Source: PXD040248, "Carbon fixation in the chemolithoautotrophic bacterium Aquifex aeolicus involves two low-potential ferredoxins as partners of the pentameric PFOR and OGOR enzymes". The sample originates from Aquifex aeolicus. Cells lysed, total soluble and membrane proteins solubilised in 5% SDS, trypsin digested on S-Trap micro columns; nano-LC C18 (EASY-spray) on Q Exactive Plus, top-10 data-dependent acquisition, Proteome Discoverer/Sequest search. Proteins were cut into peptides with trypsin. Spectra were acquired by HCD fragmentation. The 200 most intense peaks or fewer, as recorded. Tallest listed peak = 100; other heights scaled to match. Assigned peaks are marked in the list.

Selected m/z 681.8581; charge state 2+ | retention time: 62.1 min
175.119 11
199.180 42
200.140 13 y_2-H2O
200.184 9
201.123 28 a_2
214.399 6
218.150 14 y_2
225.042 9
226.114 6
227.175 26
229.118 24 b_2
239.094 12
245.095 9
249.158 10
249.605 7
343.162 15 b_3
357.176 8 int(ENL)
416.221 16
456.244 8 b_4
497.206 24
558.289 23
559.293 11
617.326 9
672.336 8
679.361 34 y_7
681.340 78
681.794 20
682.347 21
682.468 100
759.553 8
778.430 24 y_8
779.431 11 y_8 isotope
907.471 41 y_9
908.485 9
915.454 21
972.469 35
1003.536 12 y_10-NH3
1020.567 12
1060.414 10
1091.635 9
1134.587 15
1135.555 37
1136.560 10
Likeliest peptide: VENLEVSTSSVAK
Est. probability: 0.99
Close rivals: none found
Calculated mass: 1361.7038 Da; Mass error: -1.6 ppm; Explained intensity: 27%; Cleavages seen: 6 of 12; Protein: Flagellar P-ring protein (flgI, O67608); Neutral mass: 1361.702 Da